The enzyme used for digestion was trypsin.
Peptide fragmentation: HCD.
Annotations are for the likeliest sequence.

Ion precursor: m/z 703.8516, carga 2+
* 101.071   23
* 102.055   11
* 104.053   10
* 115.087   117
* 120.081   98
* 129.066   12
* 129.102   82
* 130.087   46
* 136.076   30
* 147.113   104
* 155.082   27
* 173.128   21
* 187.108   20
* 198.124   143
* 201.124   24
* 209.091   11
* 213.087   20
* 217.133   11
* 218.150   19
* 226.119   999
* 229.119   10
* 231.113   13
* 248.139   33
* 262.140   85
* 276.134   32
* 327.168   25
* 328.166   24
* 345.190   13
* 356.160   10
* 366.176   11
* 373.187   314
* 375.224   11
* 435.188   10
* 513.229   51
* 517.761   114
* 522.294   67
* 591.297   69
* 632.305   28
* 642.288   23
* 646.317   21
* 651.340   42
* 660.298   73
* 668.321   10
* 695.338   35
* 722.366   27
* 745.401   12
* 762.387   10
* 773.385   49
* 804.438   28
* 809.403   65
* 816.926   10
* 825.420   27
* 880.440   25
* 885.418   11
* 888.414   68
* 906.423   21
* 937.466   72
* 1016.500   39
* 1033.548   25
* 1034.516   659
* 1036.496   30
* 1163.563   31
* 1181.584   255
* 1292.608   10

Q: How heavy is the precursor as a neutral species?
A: The calculation (m/z − 1.00728) × 2 returns 1405.689 Da.

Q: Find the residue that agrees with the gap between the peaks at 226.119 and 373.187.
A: The distance between the peaks is 147.068, which fits the residue mass of phenylalanine (F), 147.068.

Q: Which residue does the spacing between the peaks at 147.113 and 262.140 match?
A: The two peaks differ by 115.027; this matches aspartate (D), residue mass 115.027.

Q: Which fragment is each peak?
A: 101.071 -> Q immonium; 102.055 -> E immonium; 120.081 -> F immonium; 129.066 -> internal-GA; 129.102 -> y1-H2O; 130.087 -> y1-NH3; 147.113 -> y1; 155.082 -> internal-PG; 198.124 -> a2; 201.124 -> internal-ID-CO; 209.091 -> b2-NH3; 226.119 -> b2; 229.119 -> internal-ID; 248.139 -> internal-QF-CO; 262.140 -> y2; 276.134 -> internal-QF; 345.190 -> a3; 356.160 -> b3-NH3; 373.187 -> b3; 375.224 -> y3; 435.188 -> internal-SAEF; 513.229 -> internal-PGASAE; 517.761 -> y10^2; 522.294 -> y4; 591.297 -> y11^2; 646.317 -> y12-H2O^2; 651.340 -> y5; 695.338 -> prec-NH3^2; 722.366 -> y6; 809.403 -> y7; 880.440 -> y8; 885.418 -> b9; 937.466 -> y9; 1016.500 -> y10-H2O; 1034.516 -> y10; 1181.584 -> y11; 1292.608 -> y12-NH3

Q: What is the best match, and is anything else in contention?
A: PQFPGASAEFIDK (confidence 99%)

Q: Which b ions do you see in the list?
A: b2, b3 and b9.

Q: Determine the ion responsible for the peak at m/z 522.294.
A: m/z 522.294 is assigned as y4, that is, the last 4 residues (FIDK), charge 1+.